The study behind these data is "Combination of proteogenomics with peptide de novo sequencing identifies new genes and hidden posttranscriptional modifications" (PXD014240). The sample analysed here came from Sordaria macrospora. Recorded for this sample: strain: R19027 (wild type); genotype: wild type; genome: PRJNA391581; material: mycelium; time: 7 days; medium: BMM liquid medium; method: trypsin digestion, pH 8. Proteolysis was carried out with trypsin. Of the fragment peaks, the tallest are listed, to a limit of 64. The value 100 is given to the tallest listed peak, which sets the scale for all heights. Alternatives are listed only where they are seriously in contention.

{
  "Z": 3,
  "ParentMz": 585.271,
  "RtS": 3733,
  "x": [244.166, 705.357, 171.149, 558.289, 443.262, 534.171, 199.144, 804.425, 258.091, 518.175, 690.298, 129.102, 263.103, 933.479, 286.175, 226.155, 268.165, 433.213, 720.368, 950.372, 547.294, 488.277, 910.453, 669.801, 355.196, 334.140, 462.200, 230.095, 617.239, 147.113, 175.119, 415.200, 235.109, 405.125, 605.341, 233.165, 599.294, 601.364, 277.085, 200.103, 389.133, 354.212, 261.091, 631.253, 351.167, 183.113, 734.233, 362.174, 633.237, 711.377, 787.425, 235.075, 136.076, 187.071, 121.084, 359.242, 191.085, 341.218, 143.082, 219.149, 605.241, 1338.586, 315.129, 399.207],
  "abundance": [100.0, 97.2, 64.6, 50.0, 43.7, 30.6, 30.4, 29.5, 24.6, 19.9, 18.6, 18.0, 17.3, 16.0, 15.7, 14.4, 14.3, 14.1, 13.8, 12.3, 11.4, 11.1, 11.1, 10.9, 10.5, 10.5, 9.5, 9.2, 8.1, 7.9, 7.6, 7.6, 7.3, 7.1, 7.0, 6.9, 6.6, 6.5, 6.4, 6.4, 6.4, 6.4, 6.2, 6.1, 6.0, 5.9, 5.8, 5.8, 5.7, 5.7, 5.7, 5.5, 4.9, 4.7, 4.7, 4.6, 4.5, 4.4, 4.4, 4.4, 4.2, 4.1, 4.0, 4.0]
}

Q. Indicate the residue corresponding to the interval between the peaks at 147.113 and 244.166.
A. Gap of 97.053 observed, consistent with residue mass 97.053 for proline (P).

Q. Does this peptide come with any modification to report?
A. Yes. Reportable: oxidation on M4 and carbamidomethylation on C6.

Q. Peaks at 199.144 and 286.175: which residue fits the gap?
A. A gap of 87.031 fits serine (S), residue mass 87.032.

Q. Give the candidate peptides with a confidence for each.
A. VVSM(ox)PC(cam)MEVFDAQPK - 95%

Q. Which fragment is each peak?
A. 129.102 y(1)-H2O+, 147.113 y(1)+, 171.149 a(2)+, 187.071 int. DA, 199.144 b(2)+, 200.103 int. AQ, 226.155 y(2)-H2O+, 230.095 int. PC(cam)-CO, 235.075 int. SM(ox), 235.109 int. FD-CO, 244.166 y(2)+, 258.091 int. PC(cam), 261.091 int. ME, 263.103 int. FD, 268.165 b(3)-H2O+, 286.175 b(3)+, 315.129 int. DAQ, 334.140 int. FDA, 354.212 y(3)-H2O+, 355.196 y(3)-NH3+, 362.174 int. VFD, 389.133 int. PC(cam)M, 405.125 int. M(ox)PC(cam), 415.200 b(4)-H2O+, 433.213 b(4)+, 443.262 y(4)+, 462.200 int. FDAQ, 518.175 int. PC(cam)ME, 558.289 y(5)+, 617.239 int. PC(cam)MEV, 690.298 b(6)+, 705.357 y(6)+, 804.425 y(7)+, 950.372 b(8)+

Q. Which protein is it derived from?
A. Transketolase (SMACR_04018, A0A8S8ZPE7), residues 586 to 600.